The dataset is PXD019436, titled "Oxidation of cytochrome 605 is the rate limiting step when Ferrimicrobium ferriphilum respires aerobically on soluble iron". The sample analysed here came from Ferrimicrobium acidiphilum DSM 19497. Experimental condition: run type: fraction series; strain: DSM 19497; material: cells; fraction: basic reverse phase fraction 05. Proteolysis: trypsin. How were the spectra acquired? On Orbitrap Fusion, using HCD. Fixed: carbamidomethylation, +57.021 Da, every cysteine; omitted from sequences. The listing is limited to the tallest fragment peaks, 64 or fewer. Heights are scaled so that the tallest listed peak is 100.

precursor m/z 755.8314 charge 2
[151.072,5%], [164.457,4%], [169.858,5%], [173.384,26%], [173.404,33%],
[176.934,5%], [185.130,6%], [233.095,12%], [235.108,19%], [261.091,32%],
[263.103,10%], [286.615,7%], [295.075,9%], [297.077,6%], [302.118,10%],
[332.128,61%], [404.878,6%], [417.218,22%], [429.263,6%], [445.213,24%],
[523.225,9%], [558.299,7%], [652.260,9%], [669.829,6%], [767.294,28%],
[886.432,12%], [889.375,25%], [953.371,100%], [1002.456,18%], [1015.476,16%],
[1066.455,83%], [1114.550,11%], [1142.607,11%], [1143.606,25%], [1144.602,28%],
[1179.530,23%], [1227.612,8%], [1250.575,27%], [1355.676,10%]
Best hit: MEAIIWDEGM[Oxidation]GDK
ID confidence: 0.99
Modifications: oxidation on M10
Formula: C64H99N15O23S2
Matched intensity: 64%
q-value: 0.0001
Ions assigned: y5 523.23 | y6 652.26 | y7 767.29 | y8 953.37 | y9 1066.46 | y10 1179.53 | y11 1250.58 | b2 261.09 | b3 332.13 | b4 445.21 | b5 558.30 | y8-CH4SO 889.38 | y9-CH4SO 1002.46 | a2 233.10 | a4 417.22 | int AI 185.13